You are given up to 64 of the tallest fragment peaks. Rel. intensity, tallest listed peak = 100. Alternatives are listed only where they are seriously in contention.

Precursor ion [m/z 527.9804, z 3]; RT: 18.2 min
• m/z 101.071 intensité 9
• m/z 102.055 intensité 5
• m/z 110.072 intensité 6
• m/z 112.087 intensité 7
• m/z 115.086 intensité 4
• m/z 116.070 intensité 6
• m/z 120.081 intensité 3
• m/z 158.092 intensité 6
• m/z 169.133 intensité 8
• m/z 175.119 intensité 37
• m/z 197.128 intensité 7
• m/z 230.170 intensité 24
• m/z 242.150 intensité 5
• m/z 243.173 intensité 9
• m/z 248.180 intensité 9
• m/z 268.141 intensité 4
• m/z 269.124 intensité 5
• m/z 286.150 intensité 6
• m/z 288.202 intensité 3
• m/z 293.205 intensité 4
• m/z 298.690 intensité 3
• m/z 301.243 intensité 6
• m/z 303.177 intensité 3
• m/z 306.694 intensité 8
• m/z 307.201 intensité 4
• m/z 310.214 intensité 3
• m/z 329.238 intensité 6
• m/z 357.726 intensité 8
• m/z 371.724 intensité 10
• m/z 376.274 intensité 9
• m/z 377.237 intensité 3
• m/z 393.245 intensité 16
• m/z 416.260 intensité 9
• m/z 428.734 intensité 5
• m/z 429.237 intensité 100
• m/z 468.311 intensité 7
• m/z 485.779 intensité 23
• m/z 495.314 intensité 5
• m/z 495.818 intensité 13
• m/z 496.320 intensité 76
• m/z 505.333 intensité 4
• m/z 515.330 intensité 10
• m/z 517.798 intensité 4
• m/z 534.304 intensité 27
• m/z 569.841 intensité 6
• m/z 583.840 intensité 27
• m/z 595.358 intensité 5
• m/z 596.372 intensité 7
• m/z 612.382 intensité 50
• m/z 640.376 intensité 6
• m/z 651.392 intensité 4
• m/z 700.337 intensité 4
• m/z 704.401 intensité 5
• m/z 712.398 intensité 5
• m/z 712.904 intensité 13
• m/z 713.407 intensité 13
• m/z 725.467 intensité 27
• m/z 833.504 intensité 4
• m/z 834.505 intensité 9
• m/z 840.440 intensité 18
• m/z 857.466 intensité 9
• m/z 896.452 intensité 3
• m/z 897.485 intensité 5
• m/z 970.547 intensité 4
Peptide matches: {"[+229.1629]-VRQEDIPVLQR": "very strong, 99%"}
Formula: C66[13C]4H121N20[15N]O20 | Calculated monoisotopic mass: 1580.9201 Da | Bonds covered: 10 of 10 | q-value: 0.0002 | Observed mass: 1580.919 Da | Residues whose order the peaks leave open: none
Labelled peaks:
ion	m/z
b5++	429.237
y5	612.382
y1	175.119
b8++	583.840
y6	725.467
b7++	534.304
cleaved tag	230.170
b6++	485.779
b5-NH3	840.440
y4	515.330
b4++	371.724
b2++	243.173
b5	857.466
imm. Q	101.071
y3	416.260
PV-CO internal	169.133
y5++	306.694
PV internal	197.128
b2-NH3	468.311
b3-NH3	596.372
imm. R-NH3	112.087
y2-NH3	286.150
y1-NH3	158.092
b9++	640.376
a1	301.243
b1	329.238
LQ internal	242.150
imm. E	102.055
y5-NH3	595.358
b3++	307.201
b6	970.547
IPV internal	310.214
y2	303.177
b3-NH3++	298.690

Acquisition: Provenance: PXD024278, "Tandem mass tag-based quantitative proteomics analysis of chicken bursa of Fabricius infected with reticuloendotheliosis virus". Origin (species): Gallus gallus. Conditions of this sample: strain: specific-pathogen-free chicken; material: bursa of Fabricius; fraction: 5. Protease used: trypsin. Instrument: Q Exactive Plus; fragmentation: HCD.